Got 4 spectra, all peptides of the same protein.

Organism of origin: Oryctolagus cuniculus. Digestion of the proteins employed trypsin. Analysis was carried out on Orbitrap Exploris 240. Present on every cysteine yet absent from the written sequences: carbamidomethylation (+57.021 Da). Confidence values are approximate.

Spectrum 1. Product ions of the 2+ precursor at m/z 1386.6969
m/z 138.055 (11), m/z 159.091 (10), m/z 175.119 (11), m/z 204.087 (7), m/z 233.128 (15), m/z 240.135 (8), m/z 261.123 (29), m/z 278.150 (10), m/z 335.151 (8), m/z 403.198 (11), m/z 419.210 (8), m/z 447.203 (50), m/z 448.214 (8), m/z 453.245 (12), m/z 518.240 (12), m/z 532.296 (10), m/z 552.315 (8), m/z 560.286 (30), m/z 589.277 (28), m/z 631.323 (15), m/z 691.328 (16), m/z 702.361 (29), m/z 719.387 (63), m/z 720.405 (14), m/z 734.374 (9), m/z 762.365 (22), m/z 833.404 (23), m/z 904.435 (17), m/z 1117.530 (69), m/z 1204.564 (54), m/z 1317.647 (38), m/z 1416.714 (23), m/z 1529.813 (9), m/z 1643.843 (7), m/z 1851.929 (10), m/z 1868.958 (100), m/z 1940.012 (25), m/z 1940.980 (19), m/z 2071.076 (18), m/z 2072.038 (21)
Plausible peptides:
1. AAPYWIMAPQNLVLSPGEDGTLICR: 99%
Peak labels: 175.119: y1 | 335.151: y2 | 719.387: y6 | 1117.530: y10 | 1204.564: y11 | 1317.647: y12 | 1416.714: y13 | 1529.813: y14 | 1643.843: y15 | 1868.958: y17 | 240.135: b3 | 403.198: b4 | 589.277: b5 | 702.361: b6 | 833.404: b7 | 904.435: b8 | 1851.929: y17-NH3 | 233.128: int(PY-CO) | 261.123: int(PY) | 447.203: int(PYW) | 453.245: int(PQNL) | 518.240: int(APYW) | 552.315: int(PQNLV) | 560.286: int(PYWI) | 691.328: int(PYWIM) | 762.365: int(PYWIMA) | 159.091: imm. W

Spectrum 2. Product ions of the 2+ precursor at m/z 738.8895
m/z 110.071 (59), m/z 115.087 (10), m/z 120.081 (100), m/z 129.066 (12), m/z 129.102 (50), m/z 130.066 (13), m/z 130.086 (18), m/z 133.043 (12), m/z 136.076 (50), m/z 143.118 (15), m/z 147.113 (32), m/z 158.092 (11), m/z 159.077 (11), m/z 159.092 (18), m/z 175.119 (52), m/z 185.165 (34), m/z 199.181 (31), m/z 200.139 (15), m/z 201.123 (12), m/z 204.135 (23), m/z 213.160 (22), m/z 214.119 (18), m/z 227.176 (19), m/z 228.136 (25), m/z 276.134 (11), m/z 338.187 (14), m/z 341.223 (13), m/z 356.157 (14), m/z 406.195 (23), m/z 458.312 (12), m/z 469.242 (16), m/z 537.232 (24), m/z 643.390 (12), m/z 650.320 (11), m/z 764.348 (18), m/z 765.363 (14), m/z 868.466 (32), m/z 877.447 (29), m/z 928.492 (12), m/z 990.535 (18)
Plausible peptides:
1. AGSGTLIINIMSDGK: 99%
Peak labels: 147.113: y1 | 204.135: y2 | 406.195: y4 | 537.232: y5 | 650.320: y6 | 877.447: y8 | 990.535: y9 | 129.066: b2 | 129.102: y1-H2O | 130.086: y1-NH3 | 356.157: b5-H2O | 469.242: b6-H2O

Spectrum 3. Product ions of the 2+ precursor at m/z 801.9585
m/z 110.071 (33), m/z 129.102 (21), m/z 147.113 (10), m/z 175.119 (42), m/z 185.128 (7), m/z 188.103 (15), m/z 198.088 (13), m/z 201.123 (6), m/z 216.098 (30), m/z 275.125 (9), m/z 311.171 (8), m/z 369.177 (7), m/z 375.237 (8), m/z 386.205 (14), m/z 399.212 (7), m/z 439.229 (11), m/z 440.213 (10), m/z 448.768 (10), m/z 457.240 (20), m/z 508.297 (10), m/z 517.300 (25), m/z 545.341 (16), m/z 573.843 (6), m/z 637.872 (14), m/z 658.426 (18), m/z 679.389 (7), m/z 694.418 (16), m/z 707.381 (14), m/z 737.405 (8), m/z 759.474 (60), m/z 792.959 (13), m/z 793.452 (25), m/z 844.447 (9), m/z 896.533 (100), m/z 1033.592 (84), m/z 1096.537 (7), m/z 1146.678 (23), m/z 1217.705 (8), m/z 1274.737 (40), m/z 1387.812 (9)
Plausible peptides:
1. NTLGAIHHTIAVTVR: 99%
Peak labels: 175.119: y1 | 375.237: y3 | 545.341: y5 | 658.426: y6 | 759.474: y7 | 896.533: y8 | 448.768: y8(2+) | 1033.592: y9 | 517.300: y9(2+) | 1146.678: y10 | 573.843: y10(2+) | 1217.705: y11 | 1274.737: y12 | 637.872: y12(2+) | 1387.812: y13 | 694.418: y13(2+) | 216.098: b2 | 386.205: b4 | 457.240: b5 | 707.381: b7 | 844.447: b8 | 508.297: y9-H2O(2+) | 198.088: b2-H2O | 311.171: b3-H2O | 369.177: b4-NH3 | 439.229: b5-H2O | 440.213: b5-NH3 | 188.103: a2 | 679.389: a7 | 792.959: precursor-H2O(2+) | 793.452: precursor-NH3(2+) | 185.128: int(AI) | 201.123: int(VT) | 275.125: int(HH) | 110.071: imm. H

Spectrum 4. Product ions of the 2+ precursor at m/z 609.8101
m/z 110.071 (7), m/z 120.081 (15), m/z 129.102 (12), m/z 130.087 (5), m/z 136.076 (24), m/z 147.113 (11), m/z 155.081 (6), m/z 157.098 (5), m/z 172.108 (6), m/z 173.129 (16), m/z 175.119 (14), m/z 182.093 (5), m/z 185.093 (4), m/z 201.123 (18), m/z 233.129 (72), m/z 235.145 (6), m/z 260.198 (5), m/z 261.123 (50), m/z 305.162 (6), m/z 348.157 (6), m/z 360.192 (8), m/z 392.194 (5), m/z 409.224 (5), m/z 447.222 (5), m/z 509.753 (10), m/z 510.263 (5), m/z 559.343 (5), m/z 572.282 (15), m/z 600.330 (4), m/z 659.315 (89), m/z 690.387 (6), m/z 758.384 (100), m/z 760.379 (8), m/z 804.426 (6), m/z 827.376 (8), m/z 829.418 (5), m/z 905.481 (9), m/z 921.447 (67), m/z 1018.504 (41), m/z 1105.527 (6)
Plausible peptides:
1. LSPYVSYSFR: 99%
Peak labels: 175.119: y1 | 409.224: y3 | 572.282: y4 | 659.315: y5 | 758.384: y6 | 921.447: y7 | 1018.504: y8 | 509.753: y8(2+) | 1105.527: y9 | 201.123: b2 | 305.162: y2-NH3 | 392.194: y3-NH3 | 173.129: a2 | 157.098: int(SP-CO) | 185.093: int(SP) | 233.129: int(PY-CO) | 261.123: int(PY) | 348.157: int(SPY) | 360.192: int(PYV) | 447.222: int(SPYV) | 120.081: imm. F | 136.076: imm. Y
Likely also present: QALTNMGEILK (2+, m/z 609.33): 147.113: y1 | 260.198: y2 | 559.343: y5 | 690.387: y6 | 804.426: y7 | 905.481: y8

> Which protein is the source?
Neuronal cell adhesion molecule (NRCAM, A0A5F9DCZ1).

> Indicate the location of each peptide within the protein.
AGSGTLIINIMSDGK (99-113), NTLGAIHHTIAVTVR (344-358), AAPYWIMAPQNLVLSPGEDGTLICR (359-383), LSPYVSYSFR (711-720).

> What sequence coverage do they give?
65 of 1305 residues (5%).